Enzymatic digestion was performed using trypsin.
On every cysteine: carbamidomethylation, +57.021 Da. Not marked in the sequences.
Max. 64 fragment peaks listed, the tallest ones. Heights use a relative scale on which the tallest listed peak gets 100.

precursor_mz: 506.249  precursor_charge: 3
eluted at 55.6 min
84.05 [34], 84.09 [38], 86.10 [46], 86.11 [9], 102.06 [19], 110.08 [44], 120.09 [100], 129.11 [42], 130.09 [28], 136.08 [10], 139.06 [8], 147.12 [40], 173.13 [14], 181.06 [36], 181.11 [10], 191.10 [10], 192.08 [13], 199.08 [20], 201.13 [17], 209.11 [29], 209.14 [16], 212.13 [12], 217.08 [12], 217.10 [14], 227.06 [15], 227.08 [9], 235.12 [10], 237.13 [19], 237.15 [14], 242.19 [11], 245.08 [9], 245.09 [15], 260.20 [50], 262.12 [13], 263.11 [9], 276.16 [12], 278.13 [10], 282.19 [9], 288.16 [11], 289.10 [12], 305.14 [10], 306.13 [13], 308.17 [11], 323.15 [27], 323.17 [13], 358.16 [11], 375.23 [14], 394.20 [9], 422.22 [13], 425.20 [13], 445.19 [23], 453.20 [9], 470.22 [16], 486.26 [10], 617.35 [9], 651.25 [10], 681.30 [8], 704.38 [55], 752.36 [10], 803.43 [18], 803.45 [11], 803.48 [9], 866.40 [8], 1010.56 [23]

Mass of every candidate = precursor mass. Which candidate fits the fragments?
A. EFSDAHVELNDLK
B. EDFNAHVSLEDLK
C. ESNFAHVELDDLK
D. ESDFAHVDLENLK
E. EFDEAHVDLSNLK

EDFNAHVSLEDLK, candidate B.

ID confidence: 99%
Interpreted peaks: 130.09 -> y1-NH3 | 147.12 -> y1 | 217.08 -> a2 | 227.06 -> b2-H2O | 242.19 -> y2-H2O | 245.08 -> b2 | 260.20 -> y2 | 308.17 -> int(AHV) | 323.15 -> int(NAH) | 358.16 -> int(LED) | 375.23 -> y3 | 422.22 -> int(NAHV) | 445.19 -> int(SLED) | 470.22 -> int(FNAH) | 486.26 -> y4-H2O | 617.35 -> y5 | 704.38 -> y6 | 803.45 -> y7